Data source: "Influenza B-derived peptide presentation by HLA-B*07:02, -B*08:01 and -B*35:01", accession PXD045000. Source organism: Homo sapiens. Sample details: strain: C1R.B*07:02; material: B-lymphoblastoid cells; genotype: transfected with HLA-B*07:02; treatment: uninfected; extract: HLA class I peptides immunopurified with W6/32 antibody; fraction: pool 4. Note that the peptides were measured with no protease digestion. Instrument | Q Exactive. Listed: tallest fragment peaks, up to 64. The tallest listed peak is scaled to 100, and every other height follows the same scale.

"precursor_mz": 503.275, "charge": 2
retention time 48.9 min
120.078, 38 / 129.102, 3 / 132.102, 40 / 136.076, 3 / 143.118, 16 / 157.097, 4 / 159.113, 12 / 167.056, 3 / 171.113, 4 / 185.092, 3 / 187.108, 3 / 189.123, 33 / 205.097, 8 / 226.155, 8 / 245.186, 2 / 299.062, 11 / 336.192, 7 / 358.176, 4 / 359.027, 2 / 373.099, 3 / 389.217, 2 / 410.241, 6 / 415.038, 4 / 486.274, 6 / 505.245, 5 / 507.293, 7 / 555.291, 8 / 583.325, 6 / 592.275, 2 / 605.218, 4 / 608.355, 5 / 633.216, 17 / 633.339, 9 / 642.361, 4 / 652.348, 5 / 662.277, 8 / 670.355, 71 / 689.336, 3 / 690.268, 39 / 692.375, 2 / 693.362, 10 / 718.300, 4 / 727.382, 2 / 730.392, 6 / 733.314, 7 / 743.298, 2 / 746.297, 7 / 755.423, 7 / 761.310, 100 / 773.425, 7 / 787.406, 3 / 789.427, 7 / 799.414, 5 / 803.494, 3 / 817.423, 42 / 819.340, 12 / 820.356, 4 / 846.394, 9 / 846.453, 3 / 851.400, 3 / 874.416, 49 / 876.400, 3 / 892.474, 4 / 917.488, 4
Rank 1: KPSPPYFGL 99%
Modified residues: none | Formula: C50H72N10O12 | Calculated mass: 1004.5331 Da | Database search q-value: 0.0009 | Source protein: CTP synthase 1 (CTPS1, P17812) | Organism: Homo sapiens | Residues the ladder does not order: K1-P2
Fragment assignments: 132.102 [y1] | 136.076 [Imm-Y] | 171.113 [y2-H2O] | 189.123 [y2] | 226.155 [b2] | 336.192 [y3] | 358.176 [PPY internal] | 410.241 [b4] | 505.245 [PPYF internal] | 507.293 [b5] | 642.361 [a6] | 652.348 [b6-H2O] | 670.355 [b6] | 693.362 [y6] | 789.427 [a7] | 799.414 [b7-H2O] | 817.423 [b7]